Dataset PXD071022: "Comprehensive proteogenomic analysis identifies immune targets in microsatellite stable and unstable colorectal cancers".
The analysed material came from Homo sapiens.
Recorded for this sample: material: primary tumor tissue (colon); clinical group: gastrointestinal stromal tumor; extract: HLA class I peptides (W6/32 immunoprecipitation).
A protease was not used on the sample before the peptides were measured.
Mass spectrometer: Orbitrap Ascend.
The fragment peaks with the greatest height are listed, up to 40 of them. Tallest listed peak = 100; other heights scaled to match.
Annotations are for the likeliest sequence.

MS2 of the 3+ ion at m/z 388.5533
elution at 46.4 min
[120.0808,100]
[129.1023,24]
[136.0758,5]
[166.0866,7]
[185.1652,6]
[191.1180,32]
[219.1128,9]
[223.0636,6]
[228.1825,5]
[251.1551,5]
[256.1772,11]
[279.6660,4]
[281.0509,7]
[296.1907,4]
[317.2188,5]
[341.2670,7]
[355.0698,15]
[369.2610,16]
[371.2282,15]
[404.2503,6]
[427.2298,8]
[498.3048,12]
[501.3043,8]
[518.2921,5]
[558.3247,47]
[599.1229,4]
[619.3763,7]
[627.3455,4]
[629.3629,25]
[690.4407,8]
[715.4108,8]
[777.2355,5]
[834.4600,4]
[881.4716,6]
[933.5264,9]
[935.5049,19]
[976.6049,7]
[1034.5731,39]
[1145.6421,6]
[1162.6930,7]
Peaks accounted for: 166.0866 y1 +F, 256.1772 b2 +RV, 369.2610 b3 +I, 498.3048 b4 +E, 627.3455 b5 +E, 219.1128 y2-18, 120.0808 b2-17^2+, 228.1825 a2, 341.2670 a3
First choice: RVIEEAKTAF
Certainty: confident, 99%
Calculated mass: 1162.6346 Da; Backbone bonds with an ion: 5 of 9; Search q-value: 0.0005; Protein match: Heme oxygenase 1 (HMOX1, P09601); Taxon: Homo sapiens; Order not fixed by the main ion series: R1-V2, A6-A9